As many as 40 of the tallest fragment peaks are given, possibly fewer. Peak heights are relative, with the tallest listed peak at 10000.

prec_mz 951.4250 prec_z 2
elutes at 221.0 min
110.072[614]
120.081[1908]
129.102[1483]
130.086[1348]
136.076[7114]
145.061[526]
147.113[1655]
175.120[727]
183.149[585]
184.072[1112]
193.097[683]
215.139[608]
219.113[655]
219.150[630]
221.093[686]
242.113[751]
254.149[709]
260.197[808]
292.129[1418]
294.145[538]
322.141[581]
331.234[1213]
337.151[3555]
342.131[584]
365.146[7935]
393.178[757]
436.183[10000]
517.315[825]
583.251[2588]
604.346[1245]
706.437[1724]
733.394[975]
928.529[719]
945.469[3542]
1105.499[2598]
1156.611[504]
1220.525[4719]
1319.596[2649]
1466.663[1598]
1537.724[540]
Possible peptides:
1) [Carbamyl]-TGYAFVDC[Carbamidomethyl]PDESWALK | 0.99
Formula: C85H120N20O28S | Calculated monoisotopic mass: 1900.8302 Da | Error: +2.8 ppm | Residues whose order the peaks leave open: G2-Y3, P9-D10
Ion assignments: 436.18 -> b(4), 365.15 -> b(3), 136.08 -> imm. Y, 1220.53 -> y(10), 337.15 -> a(3), 945.47 -> y(8), 1319.60 -> y(11), 1105.50 -> y(9), 583.25 -> b(5), 120.08 -> imm. F, 147.11 -> y(1), 1466.66 -> y(12), 129.10 -> y(1)-H2O, 292.13 -> int GYA, 130.09 -> y(1)-NH3, 604.35 -> y(5), 331.23 -> y(3), 184.07 -> b(2)-H2O, 733.39 -> y(6), 517.32 -> y(4), 260.20 -> y(2), 221.09 -> int GY, 193.10 -> int GY-CO, 219.11 -> int AF, 342.13 -> int PDE, 145.06 -> b(1)

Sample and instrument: The sample was taken from Homo sapiens. Sample conditions: material: cell line; strain: SNU119. The peptides result from digestion with trypsin. Tandem mass spectra were obtained by HCD.